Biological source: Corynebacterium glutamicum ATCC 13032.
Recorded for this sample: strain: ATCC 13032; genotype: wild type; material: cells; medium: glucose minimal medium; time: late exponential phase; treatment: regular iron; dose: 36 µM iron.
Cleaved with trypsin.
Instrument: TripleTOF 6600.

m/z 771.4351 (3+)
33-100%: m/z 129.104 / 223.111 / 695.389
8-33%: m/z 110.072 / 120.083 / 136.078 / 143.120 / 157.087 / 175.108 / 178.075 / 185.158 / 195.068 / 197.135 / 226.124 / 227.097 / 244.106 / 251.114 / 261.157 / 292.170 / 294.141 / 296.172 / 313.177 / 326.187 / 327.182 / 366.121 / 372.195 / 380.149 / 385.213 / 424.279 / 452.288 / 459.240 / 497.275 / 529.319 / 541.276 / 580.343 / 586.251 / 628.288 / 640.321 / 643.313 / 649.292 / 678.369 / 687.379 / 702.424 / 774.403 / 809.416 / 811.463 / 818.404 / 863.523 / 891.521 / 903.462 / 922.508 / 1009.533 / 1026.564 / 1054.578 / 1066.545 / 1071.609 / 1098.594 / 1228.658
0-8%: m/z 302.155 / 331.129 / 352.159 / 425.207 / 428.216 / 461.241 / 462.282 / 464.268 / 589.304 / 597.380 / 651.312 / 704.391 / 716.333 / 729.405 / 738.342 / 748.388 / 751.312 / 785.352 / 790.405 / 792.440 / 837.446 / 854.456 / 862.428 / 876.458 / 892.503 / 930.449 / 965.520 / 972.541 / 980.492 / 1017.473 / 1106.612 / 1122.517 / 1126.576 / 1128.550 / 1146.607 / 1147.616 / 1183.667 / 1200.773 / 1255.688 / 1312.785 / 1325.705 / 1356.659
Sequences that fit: {"RPVVQDPVYKSELVTQLVNK": "highly likely, 90%"}
Formula: C104H174N28O31; Calculated mass: 2311.2900 Da; Precursor error: -2.8 ppm; Bonds covered: 6 of 19; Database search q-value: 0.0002
Peak assignments: y1-18 = 129.104 | imm(Y) = 136.078 | y2 = 261.157 | b6-17 = 678.369 | b6 = 695.389 | y6 = 702.424 | b7 = 792.440 | b8 = 891.521 | y16-17^2+ = 922.508 | b9 = 1054.578